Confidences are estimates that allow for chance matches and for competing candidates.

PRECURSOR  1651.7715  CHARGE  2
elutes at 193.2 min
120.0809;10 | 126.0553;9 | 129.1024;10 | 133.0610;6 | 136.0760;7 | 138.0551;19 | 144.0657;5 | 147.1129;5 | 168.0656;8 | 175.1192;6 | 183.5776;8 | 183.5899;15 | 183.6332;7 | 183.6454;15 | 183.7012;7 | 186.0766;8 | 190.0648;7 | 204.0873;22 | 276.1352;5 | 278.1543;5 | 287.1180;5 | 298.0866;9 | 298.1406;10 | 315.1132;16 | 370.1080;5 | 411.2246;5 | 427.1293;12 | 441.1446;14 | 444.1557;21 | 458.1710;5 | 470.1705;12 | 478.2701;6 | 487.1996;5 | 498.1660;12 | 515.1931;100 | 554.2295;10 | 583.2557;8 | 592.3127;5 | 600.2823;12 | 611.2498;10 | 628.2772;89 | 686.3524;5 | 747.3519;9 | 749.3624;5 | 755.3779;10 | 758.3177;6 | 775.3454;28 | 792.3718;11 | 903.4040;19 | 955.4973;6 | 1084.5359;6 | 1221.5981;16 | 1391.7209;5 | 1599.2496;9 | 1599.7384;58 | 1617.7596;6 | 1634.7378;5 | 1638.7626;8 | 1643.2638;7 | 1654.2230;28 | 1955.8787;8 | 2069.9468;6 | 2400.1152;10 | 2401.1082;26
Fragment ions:
* 147.1129 = y1+ +K
* 278.1543 = y2+ +M
* 478.2701 = y4+ +SI
* 592.3127 = y5+ +N
* 755.3779 = y6+ +Y
* 955.4973 = y8+ +TV
* 1084.5359 = y9+ +E
* 1221.5981 = y10+ +H
* 1638.7626 = y14+
* 1955.8787 = y17+ +GME
* 2400.1152 = y21+
* 315.1132 = b2+ +[Carbamidomethyl]-C[Carbamidomethyl]P
* 444.1557 = b3+ +E
* 515.1931 = b4+ +A
* 628.2772 = b5+ +L
* 775.3454 = b6+ +F
* 903.4040 = b7+ +Q
* 129.1024 = y1-H2O+
* 190.0648 = a1+
* 287.1180 = a2+
* 487.1996 = a4+
* 600.2823 = a5+
* 747.3519 = a6+
* 276.1352 = internal FQ
* 298.1406 = internal PEA
* 411.2246 = internal PEAL
* 686.3524 = internal PEALFQ
* 120.0809 = F immonium
* 136.0760 = Y immonium
* 2401.1082 = y21+ iso1
Putative IDs:
#1 [Carbamidomethyl]-C[Carbamidomethyl]PEALFQPSFLGMESC[Carbamidomethyl]GIHETVYNSIMK: more likely than not
Neutral mass: 3301.528 Da

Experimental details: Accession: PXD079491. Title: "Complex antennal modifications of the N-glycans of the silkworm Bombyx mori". Species sampled: Bombyx mori. Recorded for this sample: extract: HILIC glycopeptide enrichment, trypsin in-solution digest. The protease used was trypsin. Acquired on Q Exactive HF with HCD.